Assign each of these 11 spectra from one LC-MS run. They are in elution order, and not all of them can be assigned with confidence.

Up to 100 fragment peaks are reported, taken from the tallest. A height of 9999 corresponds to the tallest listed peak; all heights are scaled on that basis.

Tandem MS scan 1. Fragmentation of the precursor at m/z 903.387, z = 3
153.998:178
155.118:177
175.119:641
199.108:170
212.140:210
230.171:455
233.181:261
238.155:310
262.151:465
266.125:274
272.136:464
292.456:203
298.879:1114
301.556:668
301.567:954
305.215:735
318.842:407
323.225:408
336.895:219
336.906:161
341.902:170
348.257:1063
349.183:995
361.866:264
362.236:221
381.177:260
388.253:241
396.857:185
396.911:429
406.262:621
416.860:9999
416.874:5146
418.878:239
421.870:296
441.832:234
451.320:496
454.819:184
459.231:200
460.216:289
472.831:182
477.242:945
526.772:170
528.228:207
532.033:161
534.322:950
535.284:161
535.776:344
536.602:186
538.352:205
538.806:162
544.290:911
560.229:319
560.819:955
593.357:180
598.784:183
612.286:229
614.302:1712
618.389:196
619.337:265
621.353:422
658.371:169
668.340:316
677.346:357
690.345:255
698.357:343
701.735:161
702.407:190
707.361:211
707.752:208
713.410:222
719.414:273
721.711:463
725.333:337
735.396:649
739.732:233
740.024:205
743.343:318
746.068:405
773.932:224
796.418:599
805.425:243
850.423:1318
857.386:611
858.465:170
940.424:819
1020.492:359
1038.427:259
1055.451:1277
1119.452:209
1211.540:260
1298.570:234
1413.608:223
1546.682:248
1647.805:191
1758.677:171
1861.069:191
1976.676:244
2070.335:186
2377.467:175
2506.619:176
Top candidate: [TMTpro]-TQSNDTS[Phospho]LDSGVDM[Oxidation]NEHQSSR
Reliability: 40%
Also possible: [TMTpro]-TQSNDTSLDS[Phospho]GVDM[Oxidation]NEHQSSR (prob. 35%); [TMTpro]-TQSNDT[Phospho]SLDSGVDM[Oxidation]NEHQSSR (prob. 25%)
Too few site-determining ions to place the modification firmly.
Protein: Protein FAM171B (Fam171b, Q14CH0)
Location: 696-716
Organism: Mus musculus
Neutral mass: 2707.139 Da
Annotation (best match):
y1: 175.119
y2: 262.151
whole tag: 305.215
y3: 349.183
b1: 406.262
y4-H2O: 459.231
y4-NH3: 460.216
y4: 477.242
y9-CH4SO^2: 528.228
b2: 534.322
y9^2: 560.229
a3: 593.357
y5: 614.302
b3: 621.353
y6-H2O: 725.333
b4: 735.396
y6: 743.343
b5: 850.423
y7: 857.386
y8-CH4SO: 940.424
b7-H3PO4: 1020.492
y9-CH4SO: 1055.451
y9: 1119.452
y11-CH4SO: 1211.540
y12-CH4SO: 1298.570
y13-CH4SO: 1413.608

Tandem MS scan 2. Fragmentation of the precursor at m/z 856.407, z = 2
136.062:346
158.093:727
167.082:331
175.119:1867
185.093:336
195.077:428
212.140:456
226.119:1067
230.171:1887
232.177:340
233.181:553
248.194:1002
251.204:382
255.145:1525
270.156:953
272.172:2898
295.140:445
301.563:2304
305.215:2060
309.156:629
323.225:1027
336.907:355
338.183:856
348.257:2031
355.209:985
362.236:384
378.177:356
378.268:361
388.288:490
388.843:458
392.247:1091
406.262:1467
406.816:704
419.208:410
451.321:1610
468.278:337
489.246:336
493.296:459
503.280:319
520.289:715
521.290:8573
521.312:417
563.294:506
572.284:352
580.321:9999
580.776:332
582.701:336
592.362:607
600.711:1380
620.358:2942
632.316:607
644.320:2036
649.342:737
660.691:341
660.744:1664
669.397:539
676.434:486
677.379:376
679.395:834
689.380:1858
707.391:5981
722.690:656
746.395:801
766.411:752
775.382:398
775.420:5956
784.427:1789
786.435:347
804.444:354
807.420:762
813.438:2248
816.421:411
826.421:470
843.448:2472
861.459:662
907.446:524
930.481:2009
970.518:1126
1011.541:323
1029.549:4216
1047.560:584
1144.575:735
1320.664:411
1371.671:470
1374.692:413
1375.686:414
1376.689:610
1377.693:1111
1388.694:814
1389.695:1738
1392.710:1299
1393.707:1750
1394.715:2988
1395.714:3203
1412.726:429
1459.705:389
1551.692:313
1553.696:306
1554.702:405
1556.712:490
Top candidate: [TMTpro]-TDVSPPS[Phospho]PQM[Oxidation]PR
Reliability: 99%
Modifications: a TMTpro tag on the N-terminus, phosphorylation on S7 and oxidation on M10
Formula: C63[13C]7H116N17[15N]2O26PS
Bond coverage: 9 of 11
Protein: Calmodulin-regulated spectrin-associated protein 1 (Camsap1, A2AHC3)
Location: 547-558
Organism: Mus musculus
Neutral mass: 1710.799 Da
Annotation:
y1-NH3: 158.093
y1: 175.119
y2-NH3: 255.145
y2: 272.172
whole tag: 305.215
y3-CH4SO: 355.209
a1: 378.268
b1: 406.262
y3: 419.208
a2: 493.296
b2-H2O: 503.280
b2: 521.290
y5-CH4SO: 580.321
a3: 592.362
b3: 620.358
y5: 644.320
a4: 679.395
b4-H2O: 689.380
b4: 707.391
b5-H2O: 786.435
b5: 804.444
precursor-H3PO4^2: 807.420
y8-H3PO4: 907.446
b7-H3PO4: 970.518

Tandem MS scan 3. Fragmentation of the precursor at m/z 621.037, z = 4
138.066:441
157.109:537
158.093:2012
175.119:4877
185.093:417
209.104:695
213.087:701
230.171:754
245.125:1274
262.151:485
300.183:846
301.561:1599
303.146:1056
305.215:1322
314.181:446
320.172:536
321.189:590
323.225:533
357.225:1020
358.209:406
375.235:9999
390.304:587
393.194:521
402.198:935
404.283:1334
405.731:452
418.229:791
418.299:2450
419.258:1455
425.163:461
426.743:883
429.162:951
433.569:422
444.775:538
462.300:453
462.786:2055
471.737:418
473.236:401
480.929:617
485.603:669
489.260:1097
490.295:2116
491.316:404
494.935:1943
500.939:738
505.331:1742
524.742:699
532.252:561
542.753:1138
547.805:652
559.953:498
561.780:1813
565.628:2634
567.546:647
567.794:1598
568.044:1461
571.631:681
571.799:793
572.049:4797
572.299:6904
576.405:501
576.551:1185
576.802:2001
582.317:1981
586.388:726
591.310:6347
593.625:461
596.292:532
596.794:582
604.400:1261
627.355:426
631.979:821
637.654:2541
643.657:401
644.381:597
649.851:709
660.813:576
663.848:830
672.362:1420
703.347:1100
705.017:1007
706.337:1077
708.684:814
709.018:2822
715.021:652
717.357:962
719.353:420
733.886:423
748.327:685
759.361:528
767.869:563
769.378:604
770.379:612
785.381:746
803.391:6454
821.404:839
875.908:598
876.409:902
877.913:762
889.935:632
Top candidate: [TMTpro]-NAHS[Phospho]RLES[Phospho]YRPDTDLSR
Reliability: 99%
Modifications: a TMTpro tag on the N-terminus, phosphorylation on S4 and phosphorylation on S8
Formula: C91[13C]7H160N30[15N]2O39P2
Bond coverage: 11 of 16
Protein: Cyclin-Y (Ccny, Q8BGU5)
Location: 18-34
Organism: Mus musculus
Neutral mass: 2480.119 Da
Annotation:
y1-H2O: 157.109
y1-NH3: 158.093
y1: 175.119
y2-NH3: 245.125
y2: 262.151
whole tag: 305.215
b3^2: 314.181
y3-H2O: 357.225
y3-NH3: 358.209
y3: 375.235
y7-H2O^2: 393.194
y7^2: 402.198
b1: 419.258
b5-H3PO4^2: 426.743
int PDTD: 429.162
a2: 462.300
y8-NH3^2: 471.737
y4-NH3: 473.236
b2: 490.295
int YRPD: 532.252
b7-H3PO4^2: 547.805
y9^2: 561.780
y5: 591.310
y10-H3PO4^2: 596.292
b7^2: 596.794
b3: 627.355
y11-H3PO4^2: 660.813
y6: 706.337
y12-H3PO4^2: 717.357
y7-H2O: 785.381
y7: 803.391

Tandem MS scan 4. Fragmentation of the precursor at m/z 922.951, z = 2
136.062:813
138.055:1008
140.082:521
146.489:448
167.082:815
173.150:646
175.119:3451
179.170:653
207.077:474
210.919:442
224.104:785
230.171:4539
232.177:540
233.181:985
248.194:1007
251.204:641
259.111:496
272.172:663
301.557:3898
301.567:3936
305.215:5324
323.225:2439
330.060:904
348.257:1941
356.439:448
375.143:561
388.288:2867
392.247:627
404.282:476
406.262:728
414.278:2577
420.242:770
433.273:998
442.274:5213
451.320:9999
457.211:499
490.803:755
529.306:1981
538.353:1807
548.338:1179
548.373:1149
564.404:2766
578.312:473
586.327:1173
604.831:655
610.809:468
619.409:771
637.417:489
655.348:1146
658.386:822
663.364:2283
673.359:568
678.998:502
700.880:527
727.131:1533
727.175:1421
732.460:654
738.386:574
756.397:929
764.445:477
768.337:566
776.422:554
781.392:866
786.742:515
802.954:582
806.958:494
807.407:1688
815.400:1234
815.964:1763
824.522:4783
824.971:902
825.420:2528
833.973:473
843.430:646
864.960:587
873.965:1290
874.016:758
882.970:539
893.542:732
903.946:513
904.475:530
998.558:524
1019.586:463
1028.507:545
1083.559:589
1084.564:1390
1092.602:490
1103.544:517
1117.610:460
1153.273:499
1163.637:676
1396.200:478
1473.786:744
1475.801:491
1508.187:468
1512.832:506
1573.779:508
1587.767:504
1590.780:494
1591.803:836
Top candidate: [TMTpro]-HSGST[Phospho]S[Phospho]PYLK[TMTpro]
Reliability: 85%
Also possible: [TMTpro]-HSGS[Phospho]TS[Phospho]PYLK[TMTpro] (prob. 10%)
Too few site-determining ions to place the modification firmly.
Modifications: a TMTpro tag on the N-terminus, phosphorylation on T5, phosphorylation on S6 and a TMTpro tag on K10
Formula: C63[13C]14H125N15[15N]4O28P2
Bond coverage: 7 of 9
Protein: Serine/arginine repetitive matrix protein 2 (Srrm2, Q8BTI8)
Location: 959-968
Organism: Mus musculus
Neutral mass: 1843.887 Da
Annotation (best match):
whole tag: 305.215
a1: 414.278
b1: 442.274
y1: 451.320
b2: 529.306
y2: 564.404
b3: 586.327
b4-H2O: 655.348
b4: 673.359
b5-H3PO4: 756.397
y4: 824.522
precursor-H3PO4^2: 873.965
y5-H3PO4: 893.542

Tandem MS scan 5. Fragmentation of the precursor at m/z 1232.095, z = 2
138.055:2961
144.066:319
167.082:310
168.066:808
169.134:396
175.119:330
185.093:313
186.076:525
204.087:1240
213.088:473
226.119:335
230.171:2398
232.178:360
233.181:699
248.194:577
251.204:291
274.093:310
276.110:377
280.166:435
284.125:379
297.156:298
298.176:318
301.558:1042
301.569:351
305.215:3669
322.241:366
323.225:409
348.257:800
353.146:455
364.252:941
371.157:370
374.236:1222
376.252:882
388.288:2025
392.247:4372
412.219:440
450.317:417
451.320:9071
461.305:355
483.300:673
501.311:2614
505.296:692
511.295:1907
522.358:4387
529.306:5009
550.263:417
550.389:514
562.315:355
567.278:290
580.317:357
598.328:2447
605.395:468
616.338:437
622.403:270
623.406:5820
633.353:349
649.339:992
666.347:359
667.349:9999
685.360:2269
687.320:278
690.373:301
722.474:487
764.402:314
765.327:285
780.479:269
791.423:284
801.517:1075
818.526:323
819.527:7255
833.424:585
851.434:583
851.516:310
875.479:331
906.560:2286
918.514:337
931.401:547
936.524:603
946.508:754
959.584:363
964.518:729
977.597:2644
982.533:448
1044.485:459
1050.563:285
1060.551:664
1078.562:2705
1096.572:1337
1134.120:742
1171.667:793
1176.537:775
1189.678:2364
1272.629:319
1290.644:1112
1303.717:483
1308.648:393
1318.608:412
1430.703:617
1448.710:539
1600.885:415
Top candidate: [TMTpro]-SHSS[Phospho]PS[Phospho]LNPDASPVTAK[TMTpro]
Reliability: 95%
Modifications: a TMTpro tag on the N-terminus, phosphorylation on S4, phosphorylation on S6 and a TMTpro tag on K17
Formula: C87[13C]14H167N23[15N]4O39P2
Bond coverage: 12 of 16
Protein: PH and SEC7 domain-containing protein 3 (Psd3, Q2PFD7)
Location: 998-1014
Organism: Mus musculus
Neutral mass: 2462.175 Da
Annotation:
int SP-H2O: 167.082
int SP: 185.093
int PD: 213.088
int PVT-H2O: 280.166
int PDA: 284.125
int PVT: 298.176
whole tag: 305.215
a1: 364.252
int PDAS: 371.157
b1: 392.247
y1: 451.320
a2: 501.311
b2-H2O: 511.295
y2: 522.358
b2: 529.306
int PDASPV: 567.278
b3-H2O: 598.328
y3-H2O: 605.395
b3: 616.338
y3: 623.406
b4-H3PO4: 685.360
y4: 722.474
b4-H2O: 765.327
y5-H2O: 801.517
y5: 819.527
y6: 906.560
y7-H2O: 959.584
y7: 977.597
y9-H2O: 1171.667
b8-H3PO4: 1176.537
y9: 1189.678
y10: 1303.717

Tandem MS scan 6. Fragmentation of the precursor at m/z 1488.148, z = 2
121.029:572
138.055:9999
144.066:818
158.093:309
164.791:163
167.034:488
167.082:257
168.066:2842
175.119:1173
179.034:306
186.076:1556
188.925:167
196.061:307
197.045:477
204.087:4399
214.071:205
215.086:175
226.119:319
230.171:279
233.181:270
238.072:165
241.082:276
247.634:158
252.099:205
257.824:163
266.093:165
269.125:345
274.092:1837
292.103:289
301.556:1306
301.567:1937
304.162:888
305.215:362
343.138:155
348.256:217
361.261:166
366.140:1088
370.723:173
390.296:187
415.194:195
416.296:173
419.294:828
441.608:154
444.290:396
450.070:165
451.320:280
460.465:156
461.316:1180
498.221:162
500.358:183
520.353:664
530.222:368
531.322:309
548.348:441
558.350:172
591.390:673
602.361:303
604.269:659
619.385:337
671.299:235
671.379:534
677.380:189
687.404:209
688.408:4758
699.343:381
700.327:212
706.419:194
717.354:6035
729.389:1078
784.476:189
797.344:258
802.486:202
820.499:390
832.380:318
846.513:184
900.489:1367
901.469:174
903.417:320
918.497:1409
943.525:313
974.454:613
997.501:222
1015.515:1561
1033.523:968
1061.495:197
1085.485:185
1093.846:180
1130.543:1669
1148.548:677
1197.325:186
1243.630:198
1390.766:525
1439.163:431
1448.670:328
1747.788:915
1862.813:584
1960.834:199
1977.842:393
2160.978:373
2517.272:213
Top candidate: [TMTpro]-RSAS[Phospho]PDDDLGSSNWEAADLGNEER
Reliability: 98%
Modifications: a TMTpro tag on the N-terminus and phosphorylation on S4
Formula: C112[13C]7H185N34[15N]2O51P
Bond coverage: 13 of 23
Protein: Small acidic protein (Smap, Q9R0P4)
Location: 14-37
Organism: Mus musculus
Neutral mass: 2974.281 Da
Annotation:
y1-NH3: 158.093
y1: 175.119
y2: 304.162
whole tag: 305.215
y3-H2O: 415.194
b1: 461.316
a2: 520.353
y4-NH3: 530.222
b2-NH3: 531.322
b2: 548.348
a3: 591.390
b3-NH3: 602.361
y5: 604.269
b3: 619.385
b4-H3PO4: 688.408
y6-H2O: 699.343
y6-NH3: 700.327
y6: 717.354
y7: 832.380
b6-H3PO4: 900.489
y8: 903.417
y9: 974.454
b7-H3PO4: 1015.515
y10-H2O: 1085.485
b8-H3PO4: 1130.543
b9-H3PO4: 1243.630
precursor-H3PO4^2: 1439.163
y16: 1747.788
y17: 1862.813
y18-NH3: 1960.834
y18: 1977.842
b18-H3PO4: 2160.978

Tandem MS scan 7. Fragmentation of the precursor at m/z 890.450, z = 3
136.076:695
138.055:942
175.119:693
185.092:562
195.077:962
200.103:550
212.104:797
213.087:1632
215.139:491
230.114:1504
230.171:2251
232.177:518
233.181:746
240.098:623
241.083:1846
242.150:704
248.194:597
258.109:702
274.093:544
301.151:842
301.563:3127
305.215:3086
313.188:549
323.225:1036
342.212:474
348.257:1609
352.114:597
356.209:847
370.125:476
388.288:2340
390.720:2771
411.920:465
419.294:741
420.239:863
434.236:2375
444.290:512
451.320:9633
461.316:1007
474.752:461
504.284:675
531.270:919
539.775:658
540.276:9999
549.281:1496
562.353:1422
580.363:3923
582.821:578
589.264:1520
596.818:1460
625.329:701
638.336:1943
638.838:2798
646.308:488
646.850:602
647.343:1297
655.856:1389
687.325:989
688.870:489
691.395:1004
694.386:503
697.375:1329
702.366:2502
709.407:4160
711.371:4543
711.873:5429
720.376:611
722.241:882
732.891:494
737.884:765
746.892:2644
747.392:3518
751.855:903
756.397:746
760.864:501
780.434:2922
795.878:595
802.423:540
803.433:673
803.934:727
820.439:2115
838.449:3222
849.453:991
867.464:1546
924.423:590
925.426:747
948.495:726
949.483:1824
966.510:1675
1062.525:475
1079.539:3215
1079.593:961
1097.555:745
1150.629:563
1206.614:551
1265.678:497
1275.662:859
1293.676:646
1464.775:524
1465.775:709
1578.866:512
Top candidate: [TMTpro]-RSYS[Phospho]SPDITQALQEEEK[TMTpro]
Reliability: 90%
Also possible: [TMTpro]-RSYSS[Phospho]PDITQALQEEEK[TMTpro] (prob. 10%)
Too few site-determining ions to place the modification firmly.
Modifications: a TMTpro tag on the N-terminus, phosphorylation on S4 and a TMTpro tag on K17
Formula: C99[13C]14H184N25[15N]4O42P
Bond coverage: 10 of 16
Protein: Ubiquitin carboxyl-terminal hydrolase 8 (Usp8, Q80U87)
Location: 677-693
Organism: Mus musculus
Neutral mass: 2668.328 Da
Annotation (best match):
Y immonium: 136.076
int SP: 185.092
int QA: 200.103
int TQ-H2O: 212.104
int PD: 213.087
int IT: 215.139
int TQ: 230.114
int QE-H2O: 240.098
int LQ: 242.150
int QE: 258.109
int TQA: 301.151
whole tag: 305.215
int QAL: 313.188
b3^2: 356.209
b4-H3PO4^2: 390.720
b5-H3PO4^2: 434.236
y1: 451.320
b1: 461.316
y5-H2O^2: 474.752
b7-H3PO4^2: 540.276
y2-H2O: 562.353
y2: 580.363
b7^2: 589.264
b8-H3PO4^2: 596.818
b9-H3PO4^2: 647.343
b9-H2O^2: 687.325
y3-H2O: 691.395
b3-NH3: 694.386
y3: 709.407
b10-H3PO4^2: 711.371
b10-H3PO4^2 iso1: 711.873
b11-H3PO4^2: 746.892
b11-H3PO4^2 iso1: 747.392
b4-H3PO4: 780.434
b11^2: 795.878
b12-H3PO4^2: 803.433
b12-H3PO4^2 iso1: 803.934
y4-H2O: 820.439
y4: 838.449
b5-H3PO4: 867.464
y5-H2O: 948.495
y5-NH3: 949.483
y5: 966.510
b7-H3PO4: 1079.539
y6: 1079.593
y7: 1150.629
b9-H3PO4: 1293.676

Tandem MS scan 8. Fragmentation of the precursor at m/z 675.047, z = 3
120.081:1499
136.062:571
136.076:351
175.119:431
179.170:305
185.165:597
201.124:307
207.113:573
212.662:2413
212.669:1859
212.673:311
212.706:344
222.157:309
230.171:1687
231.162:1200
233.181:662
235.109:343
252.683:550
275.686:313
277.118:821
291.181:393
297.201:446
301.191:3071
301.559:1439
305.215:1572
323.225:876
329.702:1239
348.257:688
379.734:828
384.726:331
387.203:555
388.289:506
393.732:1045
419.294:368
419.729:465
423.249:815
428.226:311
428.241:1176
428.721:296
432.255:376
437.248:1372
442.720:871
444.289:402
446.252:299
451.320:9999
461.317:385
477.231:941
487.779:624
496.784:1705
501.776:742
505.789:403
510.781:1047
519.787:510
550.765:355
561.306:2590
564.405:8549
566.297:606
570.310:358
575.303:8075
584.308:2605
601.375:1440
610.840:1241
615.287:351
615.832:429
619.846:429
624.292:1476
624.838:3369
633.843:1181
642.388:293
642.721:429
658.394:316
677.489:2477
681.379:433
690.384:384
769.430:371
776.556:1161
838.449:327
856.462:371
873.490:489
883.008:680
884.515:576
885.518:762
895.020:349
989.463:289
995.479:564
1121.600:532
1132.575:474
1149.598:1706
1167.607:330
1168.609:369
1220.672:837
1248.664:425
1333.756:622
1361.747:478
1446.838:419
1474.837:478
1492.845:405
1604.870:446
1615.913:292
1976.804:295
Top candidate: [TMTpro]-RAS[Phospho]GQSFEVILK[TMTpro]
Reliability: 99%
Modifications: a TMTpro tag on the N-terminus, phosphorylation on S3 and a TMTpro tag on K12
Formula: C75[13C]14H150N19[15N]4O27P
Bond coverage: 6 of 11
Protein: Stathmin-3 (Stmn3, O70166)
Location: 48-59
Organism: Mus musculus
Neutral mass: 2022.119 Da
Annotation:
F immonium: 120.081
int SF-CO: 207.113
b1^2: 231.162
int SF: 235.109
int FE: 277.118
b3-H3PO4^2: 301.191
whole tag: 305.215
b4-H3PO4^2: 329.702
b5-H3PO4^2: 393.732
b6-H3PO4^2: 437.248
b5^2: 442.720
y1: 451.320
b1: 461.317
b6-H2O^2: 477.231
b7-H3PO4^2: 510.781
b7-H2O^2: 550.765
y2: 564.405
b8-H3PO4^2: 575.303
b3-H3PO4: 601.375
b8-H2O^2: 615.287
b8^2: 624.292
b9-H3PO4^2: 624.838
precursor-H3PO4^3: 642.388
precursor-H3PO4^3 iso1: 642.721
b4-H3PO4: 658.394
y3: 677.489
b10-H3PO4^2: 681.379
y4: 776.556
b6-H3PO4: 873.490
b8-H3PO4: 1149.598
b9-H3PO4: 1248.664
b10-H3PO4: 1361.747
b11-H3PO4: 1474.837

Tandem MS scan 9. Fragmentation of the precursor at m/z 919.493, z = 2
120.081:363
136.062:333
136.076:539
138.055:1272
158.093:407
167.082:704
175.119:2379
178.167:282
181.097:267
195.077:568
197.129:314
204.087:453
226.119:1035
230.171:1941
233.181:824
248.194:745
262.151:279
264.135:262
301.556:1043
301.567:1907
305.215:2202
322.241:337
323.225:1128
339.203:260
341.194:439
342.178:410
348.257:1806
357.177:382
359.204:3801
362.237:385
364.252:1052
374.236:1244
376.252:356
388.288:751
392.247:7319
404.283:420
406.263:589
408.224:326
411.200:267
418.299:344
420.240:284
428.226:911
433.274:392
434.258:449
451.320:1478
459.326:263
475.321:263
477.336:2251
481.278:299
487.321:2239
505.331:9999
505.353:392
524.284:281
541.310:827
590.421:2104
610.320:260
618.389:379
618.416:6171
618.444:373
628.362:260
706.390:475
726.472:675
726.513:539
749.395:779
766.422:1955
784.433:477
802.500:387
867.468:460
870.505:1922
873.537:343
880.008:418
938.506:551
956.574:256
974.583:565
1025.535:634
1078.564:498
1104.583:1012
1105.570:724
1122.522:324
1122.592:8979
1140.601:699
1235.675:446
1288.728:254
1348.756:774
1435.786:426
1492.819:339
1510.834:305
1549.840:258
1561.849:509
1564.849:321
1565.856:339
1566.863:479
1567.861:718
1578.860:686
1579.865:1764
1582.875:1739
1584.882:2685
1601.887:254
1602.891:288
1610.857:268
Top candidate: [TMTpro]-SLIPSATPQLS[Phospho]PSR
Reliability: 99%
Modifications: a TMTpro tag on the N-terminus and phosphorylation on S11
Formula: C71[13C]7H134N19[15N]2O27P
Bond coverage: 9 of 13
Protein: Proline rich 36 (Prr36, E9PV26)
Location: 278-291
Organism: Mus musculus
Neutral mass: 1836.971 Da
Annotation:
y1-NH3: 158.093
y1: 175.119
int PQ: 226.119
y2: 262.151
whole tag: 305.215
int PQL: 339.203
y3-H2O: 341.194
y3-NH3: 342.178
int PSAT: 357.177
y3: 359.204
a1: 364.252
b1: 392.247
y4-H3PO4: 428.226
a2: 477.336
b2-H2O: 487.321
b2: 505.331
y5-H3PO4: 541.310
a3: 590.421
b3: 618.416
y7-H3PO4: 766.422
b5: 802.500
y8-H3PO4: 867.468
precursor-H3PO4^2: 870.505
b6: 873.537
y9-H3PO4: 938.506
b7-H2O: 956.574
b7: 974.583
y10-H3PO4: 1025.535
y11-H3PO4: 1122.592
y12-H3PO4: 1235.675
y13-H3PO4: 1348.756

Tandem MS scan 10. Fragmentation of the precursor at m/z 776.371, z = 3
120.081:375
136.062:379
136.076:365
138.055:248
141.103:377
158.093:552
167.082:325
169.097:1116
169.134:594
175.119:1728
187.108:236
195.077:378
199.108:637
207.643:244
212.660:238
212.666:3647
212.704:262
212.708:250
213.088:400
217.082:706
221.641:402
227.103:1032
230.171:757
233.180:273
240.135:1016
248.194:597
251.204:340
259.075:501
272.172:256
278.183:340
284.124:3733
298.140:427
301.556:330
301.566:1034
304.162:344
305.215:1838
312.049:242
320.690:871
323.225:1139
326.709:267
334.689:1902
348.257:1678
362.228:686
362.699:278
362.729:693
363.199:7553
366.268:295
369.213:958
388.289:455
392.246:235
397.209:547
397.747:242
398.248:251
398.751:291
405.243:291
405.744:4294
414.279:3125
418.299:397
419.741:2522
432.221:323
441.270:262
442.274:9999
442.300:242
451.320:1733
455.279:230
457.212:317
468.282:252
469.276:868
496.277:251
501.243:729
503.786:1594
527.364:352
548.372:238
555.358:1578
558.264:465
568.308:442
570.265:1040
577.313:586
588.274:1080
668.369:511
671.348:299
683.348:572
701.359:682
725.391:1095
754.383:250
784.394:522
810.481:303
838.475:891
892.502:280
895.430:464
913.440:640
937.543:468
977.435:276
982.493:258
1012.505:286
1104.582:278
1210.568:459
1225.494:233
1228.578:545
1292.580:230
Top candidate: [TMTpro]-HPEGIVSEVEM[Oxidation]LSS[Phospho]QER
Reliability: 80%
Also possible: [TMTpro]-HPEGIVSEVEM[Oxidation]LS[Phospho]SQER (prob. 10%)
Too few site-determining ions to place the modification firmly.
Protein: A-kinase anchor protein 12 (Akap12, Q9WTQ5)
Location: 476-492
Organism: Mus musculus
Neutral mass: 2326.091 Da
Annotation (best match):
y1-NH3: 158.093
int VS-H2O: 169.097
y1: 175.119
int VS: 187.108
int PE-CO: 199.108
int SE: 217.082
b1^2: 221.641
int PE: 227.103
int PEG: 284.124
y2: 304.162
whole tag: 305.215
b3^2: 334.689
b4^2: 363.199
int PEGI: 397.209
a1: 414.279
b5^2: 419.741
y3: 432.221
b1: 442.274
b6^2: 469.276
int PEGIV: 496.277
y4-H3PO4: 501.243
b7-H2O^2: 503.786
b8-H2O^2: 568.308
b8^2: 577.313
y5-H3PO4: 588.274
b3: 668.369
y6-H3PO4: 701.359
b4: 725.391
a5: 810.481
b5: 838.475
b6: 937.543
y8-H3PO4: 977.435
y11-H3PO4: 1292.580

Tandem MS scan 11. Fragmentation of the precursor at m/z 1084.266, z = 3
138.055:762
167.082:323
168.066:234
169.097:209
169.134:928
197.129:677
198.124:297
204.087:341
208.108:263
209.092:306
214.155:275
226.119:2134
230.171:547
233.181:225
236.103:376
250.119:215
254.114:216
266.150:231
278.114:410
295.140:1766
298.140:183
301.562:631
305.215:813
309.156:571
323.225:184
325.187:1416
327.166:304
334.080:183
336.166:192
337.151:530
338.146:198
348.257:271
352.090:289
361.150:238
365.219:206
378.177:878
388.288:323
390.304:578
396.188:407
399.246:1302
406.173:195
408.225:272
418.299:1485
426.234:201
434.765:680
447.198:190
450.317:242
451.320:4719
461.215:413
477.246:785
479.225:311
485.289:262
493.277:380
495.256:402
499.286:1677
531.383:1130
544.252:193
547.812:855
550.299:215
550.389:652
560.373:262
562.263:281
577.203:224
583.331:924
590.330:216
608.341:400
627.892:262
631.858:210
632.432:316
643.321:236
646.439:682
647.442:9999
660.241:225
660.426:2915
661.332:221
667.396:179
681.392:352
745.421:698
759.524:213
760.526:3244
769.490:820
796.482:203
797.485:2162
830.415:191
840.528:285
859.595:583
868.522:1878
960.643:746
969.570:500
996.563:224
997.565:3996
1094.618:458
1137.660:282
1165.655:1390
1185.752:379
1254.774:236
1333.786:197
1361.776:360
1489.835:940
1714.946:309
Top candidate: [TMTpro]-LLEHAEPAPVQPQPSS[Phospho]PQTVLPVK[TMTpro]
Reliability: 95%
Modifications: a TMTpro tag on the N-terminus, phosphorylation on S16 and a TMTpro tag on K24
Formula: C132[13C]14H239N32[15N]4O44P
Bond coverage: 19 of 23
Protein: Ubiquitin-protein ligase E3B (Ube3b, Q9ES34)
Location: 406-429
Organism: Mus musculus
Neutral mass: 3249.776 Da
Annotation:
int PA: 169.097
int PV-CO: 169.134
int PV: 197.129
int QP-CO: 198.124
int QP: 226.119
int PAP: 266.150
int AEP: 298.140
whole tag: 305.215
int PQT-H2O: 309.156
int PVQ: 325.187
int PQT: 327.166
int PSS[Phospho]-H2O: 334.080
int EHA: 338.146
int PSS[Phospho]: 352.090
int PAPV: 365.219
a1: 390.304
b4^2: 399.246
b1: 418.299
int PQTV: 426.234
b5^2: 434.765
y1: 451.320
int PAPVQ: 493.277
b6^2: 499.286
b2: 531.383
b7^2: 547.812
int PVQPQ: 550.299
y2: 550.389
int PQPSS[Phospho]: 577.203
b8^2: 583.331
int PAPVQP: 590.330
y9-H3PO4^2: 627.892
b9^2: 631.858
a3: 632.432
y3: 647.442
b3: 660.426
b10^2: 681.392
b11^2: 745.421
y4: 760.526
a4: 769.490
b4: 797.485
a5: 840.528
y5: 859.595
b5: 868.522
y6: 960.643
a6: 969.570
b6: 997.565
b7: 1094.618
a8: 1137.660
b8: 1165.655
y8: 1185.752
y9-H3PO4: 1254.774
a10: 1333.786
b10: 1361.776
b11: 1489.835
b13: 1714.946

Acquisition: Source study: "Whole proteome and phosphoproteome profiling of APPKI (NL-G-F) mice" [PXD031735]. The sample originates from Mus musculus. Brain proteome and phosphoproteome of APP knock-in (NL-G-F) mice were profiled with TMT labelling and compared with wild type controls to understand molecular changes in amyloid pathology. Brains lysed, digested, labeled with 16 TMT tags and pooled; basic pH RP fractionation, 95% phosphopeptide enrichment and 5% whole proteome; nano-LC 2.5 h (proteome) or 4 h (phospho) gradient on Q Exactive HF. Enzyme: trypsin. Tandem mass spectra were obtained on Q Exactive HF by means of HCD fragmentation.